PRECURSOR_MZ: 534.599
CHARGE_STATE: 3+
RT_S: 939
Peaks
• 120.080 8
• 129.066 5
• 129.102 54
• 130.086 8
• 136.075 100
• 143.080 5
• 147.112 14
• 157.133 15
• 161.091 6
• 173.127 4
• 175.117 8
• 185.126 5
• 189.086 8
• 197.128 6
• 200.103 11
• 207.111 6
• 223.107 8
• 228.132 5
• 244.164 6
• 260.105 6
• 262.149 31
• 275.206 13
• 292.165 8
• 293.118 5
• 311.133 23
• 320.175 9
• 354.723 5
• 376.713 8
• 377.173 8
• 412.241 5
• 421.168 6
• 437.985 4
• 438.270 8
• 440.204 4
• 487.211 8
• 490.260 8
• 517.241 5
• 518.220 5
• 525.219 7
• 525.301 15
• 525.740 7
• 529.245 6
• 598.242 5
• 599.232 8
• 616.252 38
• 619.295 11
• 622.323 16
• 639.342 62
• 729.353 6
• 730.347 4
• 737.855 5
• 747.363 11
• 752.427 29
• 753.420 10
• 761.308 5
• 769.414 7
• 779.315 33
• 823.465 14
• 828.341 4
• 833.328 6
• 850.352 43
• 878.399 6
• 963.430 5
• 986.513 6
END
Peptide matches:
1) KDQDEYAINSYKK	0.99
Modifications: none | Formula: C70H108N18O25 | Theoretical neutral mass: 1600.7733 Da | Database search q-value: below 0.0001 | From protein: Acetyl-CoA acetyltransferase homolog, mitochondrial (kat-1, Q22100) | Residues: 191-203 | Organism: Caenorhabditis elegans | Measured neutral mass: 1600.775 Da
Assigned peaks:
m/z 147.11: y1
m/z 275.21: y2
m/z 438.27: y3
m/z 525.30: y4
m/z 639.34: y5
m/z 320.18: y5++
m/z 752.43: y6
m/z 376.71: y6++
m/z 823.47: y7
m/z 986.51: y8
m/z 487.21: b4
m/z 616.25: b5
m/z 779.32: b6
m/z 850.35: b7
m/z 963.43: b8
m/z 129.10: y1-H2O
m/z 130.09: y1-NH3
m/z 622.32: y5-NH3
m/z 598.24: b5-H2O
m/z 599.23: b5-NH3
m/z 761.31: b6-H2O
m/z 833.33: b7-NH3
m/z 157.13: AI-CO internal
m/z 185.13: AI internal
m/z 228.13: IN internal
m/z 292.17: YK internal
m/z 136.08: immonium Y

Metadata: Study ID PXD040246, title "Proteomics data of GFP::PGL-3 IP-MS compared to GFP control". The material is from Caenorhabditis elegans. Conditions of this sample: material: embryos; treatment: heat stress (26 °C); extract: GFP-Trap immunoprecipitation. Enzymatic digestion was performed using trypsin. The fragmentation method was HCD, and the measurements were made on Orbitrap Exploris 480.